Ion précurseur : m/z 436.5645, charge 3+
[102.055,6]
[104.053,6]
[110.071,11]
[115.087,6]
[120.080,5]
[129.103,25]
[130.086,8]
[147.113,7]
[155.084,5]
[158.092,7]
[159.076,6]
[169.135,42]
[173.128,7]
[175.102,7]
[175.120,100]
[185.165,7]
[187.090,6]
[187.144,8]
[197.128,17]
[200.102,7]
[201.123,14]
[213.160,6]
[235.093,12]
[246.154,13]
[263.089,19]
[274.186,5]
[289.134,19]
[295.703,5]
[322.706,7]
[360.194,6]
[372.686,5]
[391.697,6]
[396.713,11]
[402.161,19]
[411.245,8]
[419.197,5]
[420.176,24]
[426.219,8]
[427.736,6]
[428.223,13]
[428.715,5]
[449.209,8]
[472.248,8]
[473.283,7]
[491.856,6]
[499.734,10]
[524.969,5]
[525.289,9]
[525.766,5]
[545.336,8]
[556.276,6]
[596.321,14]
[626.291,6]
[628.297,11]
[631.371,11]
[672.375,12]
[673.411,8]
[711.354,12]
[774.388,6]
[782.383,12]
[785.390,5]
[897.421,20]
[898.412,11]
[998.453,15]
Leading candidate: PVLTDADANHVR [99%]
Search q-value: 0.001; Protein: Formate dehydrogenase (DEACI_0613, A0A8S0WMR2); Position in protein: 260-271; Peptide ends: one end was not made by the enzyme; Order not shown by the fragments: P1-V2
Peaks accounted for:
mz,ion
175.12,y1
274.19,y2
411.25,y3
525.29,y4
596.32,y5
711.35,y6
782.38,y7
391.70,y7^2+
449.21,y8^2+
998.45,y9
499.73,y9^2+
556.28,y10^2+
197.13,b2
897.42,b9
158.09,y1-NH3
169.14,a2
185.17,internal VL-CO
213.16,internal VL
110.07,imm H

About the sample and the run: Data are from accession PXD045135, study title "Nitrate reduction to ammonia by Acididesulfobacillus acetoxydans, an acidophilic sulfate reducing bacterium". Organism: Acididesulfobacillus acetoxydans. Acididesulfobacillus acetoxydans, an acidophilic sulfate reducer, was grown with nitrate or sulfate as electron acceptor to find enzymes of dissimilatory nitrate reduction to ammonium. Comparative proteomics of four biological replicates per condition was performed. Conditions of this sample: strain: DSM 29876; material: cells; medium: anoxic basal medium with glycerol and yeast extract; time: mid-exponential phase; treatment: nitrate as electron acceptor (20 mM nitrate). Digested with trypsin. Spectra were acquired by HCD fragmentation; the instrument was Orbitrap Exploris 480.